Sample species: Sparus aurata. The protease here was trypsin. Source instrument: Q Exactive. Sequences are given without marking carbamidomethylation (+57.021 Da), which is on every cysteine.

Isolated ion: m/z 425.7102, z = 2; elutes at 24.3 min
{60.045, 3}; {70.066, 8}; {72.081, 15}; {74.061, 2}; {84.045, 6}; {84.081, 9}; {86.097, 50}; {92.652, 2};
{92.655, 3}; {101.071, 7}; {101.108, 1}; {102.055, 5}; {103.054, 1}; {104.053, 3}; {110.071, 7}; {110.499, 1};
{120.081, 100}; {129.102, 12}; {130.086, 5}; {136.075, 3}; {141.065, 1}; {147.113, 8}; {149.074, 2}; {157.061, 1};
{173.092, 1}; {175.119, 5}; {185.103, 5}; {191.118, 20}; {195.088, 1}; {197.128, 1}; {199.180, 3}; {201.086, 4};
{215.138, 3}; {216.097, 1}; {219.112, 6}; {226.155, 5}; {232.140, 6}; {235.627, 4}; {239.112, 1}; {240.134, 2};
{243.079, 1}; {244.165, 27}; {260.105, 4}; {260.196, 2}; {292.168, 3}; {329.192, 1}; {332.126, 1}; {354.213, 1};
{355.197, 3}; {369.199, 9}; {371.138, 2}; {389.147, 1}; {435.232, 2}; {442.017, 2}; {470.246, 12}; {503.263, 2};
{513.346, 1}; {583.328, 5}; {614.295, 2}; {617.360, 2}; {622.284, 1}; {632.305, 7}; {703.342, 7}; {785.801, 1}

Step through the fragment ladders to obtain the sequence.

The precursor ion at m/z 425.7102 carries charge 2+, so its neutral mass is 849.406 Da.

y series, C-terminal residue first, counted from water plus a proton (19.018):
y1 147.113: +128.095 = K
y2 244.165: +97.052 = P
y4 503.263: +259.098 = a gap, perhaps C(+57.02) + V, or M + Q
y5 632.305: +129.042 = E
y6 703.342: +71.037 = A
Subtracting the last y ion from MH+: 147.07 = F

What the steps support is FAE[gap 259.098]PK; they leave the rest open.

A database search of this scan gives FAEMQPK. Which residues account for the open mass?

259.098: MQ, 259.099 by calculation
Calculated mass 849.405 Da; observed 849.406 Da.

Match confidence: very high, 99%
Labelled peaks:
- 147.113: y1
- 244.165: y2
- 503.263: y4
- 632.305: y5
- 703.342: y6
- 219.112: b2
- 129.102: y1-H2O
- 130.086: y1-NH3
- 226.155: y2-H2O
- 354.213: y3-H2O
- 355.197: y3-NH3
- 614.295: y5-H2O
- 191.118: a2
- 173.092: int AE-CO
- 201.086: int AE
- 260.105: int MQ
- 332.126: int AEM
- 371.138: int EMQ-H2O
- 389.147: int EMQ
- 70.066: imm(P)
- 84.045: imm(E-H2O)
- 84.081: imm(K-NH3)
- 101.071: imm(Q)
- 101.108: imm(K)
- 102.055: imm(E)
- 104.053: imm(M)
- 120.081: imm(F)